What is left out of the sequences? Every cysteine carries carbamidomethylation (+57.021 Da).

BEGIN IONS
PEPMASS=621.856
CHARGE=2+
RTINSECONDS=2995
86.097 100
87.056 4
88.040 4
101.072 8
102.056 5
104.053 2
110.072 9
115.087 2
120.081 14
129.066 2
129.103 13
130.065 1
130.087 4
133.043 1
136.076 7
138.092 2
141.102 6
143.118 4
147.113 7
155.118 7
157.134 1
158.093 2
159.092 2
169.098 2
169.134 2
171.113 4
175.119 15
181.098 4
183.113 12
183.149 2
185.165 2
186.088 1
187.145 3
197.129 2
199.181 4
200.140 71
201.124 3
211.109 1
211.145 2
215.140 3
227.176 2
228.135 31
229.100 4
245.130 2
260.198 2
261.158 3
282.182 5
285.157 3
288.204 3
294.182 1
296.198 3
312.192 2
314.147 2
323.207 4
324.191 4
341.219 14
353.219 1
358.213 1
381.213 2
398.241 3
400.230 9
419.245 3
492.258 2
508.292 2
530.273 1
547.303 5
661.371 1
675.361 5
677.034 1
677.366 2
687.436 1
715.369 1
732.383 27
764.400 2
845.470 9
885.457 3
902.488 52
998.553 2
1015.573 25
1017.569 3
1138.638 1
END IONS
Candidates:
* NLLGLGQQMLR 0.99
Formula: C53H95N17O15S; Matched intensity: 70%; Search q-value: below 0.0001; From protein: High affinity cationic amino acid transporter 1 (Slc7a1, Q09143); Location: 5-15; Organism: Mus musculus; Measured neutral mass: 1241.697 Da; Residues the ladder does not order: N1-L2
Annotated peaks:
mz,ion
86.10,immonium L/I
87.06,a1
101.07,immonium Q
104.05,immonium M
143.12,int LG-CO
158.09,y1-NH3
171.11,int LG
175.12,y1
186.09,int GQ
199.18,int LL-CO
200.14,a2
211.11,b2-NH3
227.18,int LL
228.14,b2
288.20,y2
314.15,int GQQ
323.21,b3-H2O
324.19,b3-NH3
341.22,b3
381.21,b4-NH3
398.24,b4
419.25,y3
508.29,y9²⁺
530.27,y4-NH3
547.30,y4
675.36,y5
732.38,y6
845.47,y7
885.46,y8-NH3
902.49,y8
998.55,y9-NH3
1015.57,y9

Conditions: Biological source: Mus musculus. For digestion, trypsin was used. Instrument for these spectra: Q Exactive.